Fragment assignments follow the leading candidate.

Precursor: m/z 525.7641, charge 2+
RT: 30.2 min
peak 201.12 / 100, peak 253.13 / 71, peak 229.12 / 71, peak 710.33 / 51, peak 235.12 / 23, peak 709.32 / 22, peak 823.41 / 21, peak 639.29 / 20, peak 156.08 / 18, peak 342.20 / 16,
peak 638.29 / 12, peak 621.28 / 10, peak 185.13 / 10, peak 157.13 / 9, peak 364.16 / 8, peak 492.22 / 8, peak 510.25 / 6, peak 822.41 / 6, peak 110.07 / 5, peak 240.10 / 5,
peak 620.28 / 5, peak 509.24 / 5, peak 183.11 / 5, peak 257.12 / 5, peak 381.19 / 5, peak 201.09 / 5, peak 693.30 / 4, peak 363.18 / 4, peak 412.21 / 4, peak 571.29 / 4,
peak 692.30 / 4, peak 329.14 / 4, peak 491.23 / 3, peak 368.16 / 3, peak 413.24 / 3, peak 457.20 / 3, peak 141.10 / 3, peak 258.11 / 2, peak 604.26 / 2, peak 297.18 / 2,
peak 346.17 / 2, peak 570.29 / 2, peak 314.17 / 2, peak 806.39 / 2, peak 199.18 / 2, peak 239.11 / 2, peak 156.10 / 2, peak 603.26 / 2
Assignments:
imm(H) 110.07
y1 156.08
int. LA-CO 157.13
int. LA 185.13
int. AE 201.09
a2 201.12
b2 229.12
y2-H2O 235.12
int. EQ-H2O 240.10
y2 253.13
int. QQ 257.12
int. EQ 258.11
int. LAE 314.17
int. AEQ 329.14
b3 342.20
y3-H2O 363.18
y3-NH3 364.16
y3 381.19
b4 413.24
int. AEQQ 457.20
y4-H2O 491.23
y4-NH3 492.22
y4 509.24
y5-H2O 620.28
y5 638.29
y6-NH3 692.30
y6 709.32
y7 822.41
Peptide call: DLLAEQQPH
Confidence: 99%
Chemical formula: C45H71N13O16; Monoisotopic mass: 1049.5142 Da; Explained intensity: 75%; Protein match: Endonuclease/exonuclease/phosphatase family domain-containing protein 1 (EEPD1, Q7L9B9); Organism: Homo sapiens; Measured neutral mass: 1049.514 Da; Order not shown by the fragments: D1-L2

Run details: The material is from Homo sapiens. Fragmentation mode: HCD.